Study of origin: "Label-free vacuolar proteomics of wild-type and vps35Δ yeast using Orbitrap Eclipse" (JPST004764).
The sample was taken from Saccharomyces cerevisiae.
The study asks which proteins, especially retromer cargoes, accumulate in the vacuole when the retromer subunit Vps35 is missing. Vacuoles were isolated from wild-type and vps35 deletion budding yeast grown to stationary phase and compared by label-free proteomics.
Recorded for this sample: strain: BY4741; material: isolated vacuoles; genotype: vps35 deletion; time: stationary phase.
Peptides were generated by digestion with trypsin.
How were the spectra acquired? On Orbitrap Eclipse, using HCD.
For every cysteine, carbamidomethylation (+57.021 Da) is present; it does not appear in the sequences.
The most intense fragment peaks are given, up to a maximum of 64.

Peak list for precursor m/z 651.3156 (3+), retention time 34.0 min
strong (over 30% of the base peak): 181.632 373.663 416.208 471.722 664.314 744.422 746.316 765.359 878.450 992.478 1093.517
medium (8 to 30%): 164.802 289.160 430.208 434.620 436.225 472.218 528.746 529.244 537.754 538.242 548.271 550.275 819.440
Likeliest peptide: HEHLNDITNLTNNFGGR (confident)
Chemical formula: C82H126N28O28
Error: -2.4 ppm
Share of listed intensity explained: 68%
Bonds covered: 9 of 16
Protein match: Acetolactate synthase small subunit, mitochondrial (ILV6, P25605)
Species: Saccharomyces cerevisiae
Precursor neutral mass: 1950.925 Da
Stretches of unproven order: H1-D6, G15-R17
Explained peaks: 289.160 (y3), 436.225 (y4), 550.275 (y5), 664.314 (y6), 765.359 (y7), 878.450 (y8), 992.478 (y9), 1093.517 (y10), 746.316 (b6), 373.663 (b6²⁺), 430.208 (b7²⁺), 537.754 (b9²⁺), 471.722 (b8-H2O²⁺), 472.218 (b8-NH3²⁺), 528.746 (b9-H2O²⁺), 529.244 (b9-NH3²⁺)